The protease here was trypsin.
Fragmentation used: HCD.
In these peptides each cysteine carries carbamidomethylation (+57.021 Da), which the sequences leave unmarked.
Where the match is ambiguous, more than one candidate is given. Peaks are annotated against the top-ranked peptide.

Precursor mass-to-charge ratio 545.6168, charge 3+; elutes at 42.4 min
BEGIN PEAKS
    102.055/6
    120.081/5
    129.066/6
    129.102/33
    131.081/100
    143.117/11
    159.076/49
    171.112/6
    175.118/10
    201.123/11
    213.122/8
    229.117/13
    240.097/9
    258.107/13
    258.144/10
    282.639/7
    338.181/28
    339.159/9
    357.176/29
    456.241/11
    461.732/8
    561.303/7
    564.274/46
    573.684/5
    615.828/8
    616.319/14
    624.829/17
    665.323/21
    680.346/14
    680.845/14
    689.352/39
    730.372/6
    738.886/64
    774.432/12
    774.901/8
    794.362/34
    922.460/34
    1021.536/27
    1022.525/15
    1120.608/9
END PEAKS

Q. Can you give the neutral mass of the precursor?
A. The value is 1633.829 Da, the product of (m/z − 1.00728) and 3.

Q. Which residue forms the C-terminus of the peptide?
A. Arginine (R)

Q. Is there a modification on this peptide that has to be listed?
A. No modification to report.

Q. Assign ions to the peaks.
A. y1 175.118; y2 338.181; y4 564.274; y4++ 282.639; y5 665.323; y6 794.362; y7 922.460; y7++ 461.732; y8 1021.536; y10++ 624.829; y11++ 689.352; y12++ 738.886; b2 159.076; b3 258.144; y10-H2O++ 615.828; y10-NH3++ 616.319; y11-H2O++ 680.346; y11-NH3++ 680.845; y12-NH3++ 730.372; a2 131.081; internal AV-CO 143.117; internal AV 171.112; internal VE-CO 201.123; internal VE 229.117; internal EQ-H2O 240.097; internal EQ 258.107; internal VEQ 357.176; internal VEQV 456.241; E immonium 102.055

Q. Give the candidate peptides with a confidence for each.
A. SAVEQVVKETPEYR (almost certain, 99%)

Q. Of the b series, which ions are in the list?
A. b2 and b3.

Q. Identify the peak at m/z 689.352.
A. It is y11++ at m/z 689.352: the last 11 residues (EQVVKETPEYR), charge 2+.

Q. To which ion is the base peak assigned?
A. For m/z 131.081, the assignment is a2: the first 2 residues (SA), charge 1+, minus CO.

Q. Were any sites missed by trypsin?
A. 1; cleavage was missed after K8.